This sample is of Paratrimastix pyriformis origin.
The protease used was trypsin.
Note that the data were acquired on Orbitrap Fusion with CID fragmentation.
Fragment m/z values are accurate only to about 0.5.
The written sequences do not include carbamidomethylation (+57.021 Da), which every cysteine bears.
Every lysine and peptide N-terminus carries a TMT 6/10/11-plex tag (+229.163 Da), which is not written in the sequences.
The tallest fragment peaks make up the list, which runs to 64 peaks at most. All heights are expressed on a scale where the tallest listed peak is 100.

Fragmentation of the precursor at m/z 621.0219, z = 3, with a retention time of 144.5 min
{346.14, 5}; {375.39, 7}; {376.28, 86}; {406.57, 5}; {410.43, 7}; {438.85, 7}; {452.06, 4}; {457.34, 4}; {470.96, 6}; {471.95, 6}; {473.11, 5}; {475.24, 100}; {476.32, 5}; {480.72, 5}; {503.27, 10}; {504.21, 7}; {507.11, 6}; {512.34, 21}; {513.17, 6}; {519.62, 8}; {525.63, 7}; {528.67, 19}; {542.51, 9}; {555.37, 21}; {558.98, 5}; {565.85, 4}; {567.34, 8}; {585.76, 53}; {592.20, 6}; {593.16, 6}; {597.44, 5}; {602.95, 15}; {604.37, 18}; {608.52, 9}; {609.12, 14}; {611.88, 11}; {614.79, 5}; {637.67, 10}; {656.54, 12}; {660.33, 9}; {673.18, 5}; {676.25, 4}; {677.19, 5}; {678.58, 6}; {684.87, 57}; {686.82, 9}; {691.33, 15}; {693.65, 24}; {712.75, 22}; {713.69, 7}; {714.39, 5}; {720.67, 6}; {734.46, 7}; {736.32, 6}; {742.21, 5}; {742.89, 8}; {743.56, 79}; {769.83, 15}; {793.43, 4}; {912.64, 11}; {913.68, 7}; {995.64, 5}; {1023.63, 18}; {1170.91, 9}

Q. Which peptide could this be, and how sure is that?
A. LFFVGTEFSEVK
Chance of being right: 99%

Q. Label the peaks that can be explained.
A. 376.28: y1+, 457.34: y2-H2O+, 475.24: y2+, 476.32: y2+ isotope, 503.27: b7-H2O++, 512.34: b7++, 585.76: b8++, 604.37: y3+, 684.87: b10-H2O++, 686.82: y10++, 691.33: y4+, 736.32: b4+, 743.56: b11++, 793.43: b5+, 1023.63: b7+

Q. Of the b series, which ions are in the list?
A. b4, b5, b7, b8 and b11.

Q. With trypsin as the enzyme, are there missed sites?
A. None were missed.

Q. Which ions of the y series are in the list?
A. y1, y2, y3, y4 and y10.

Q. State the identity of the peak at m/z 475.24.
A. That peak, m/z 475.24, is y2+: the last 2 residues (VK), charge 1+.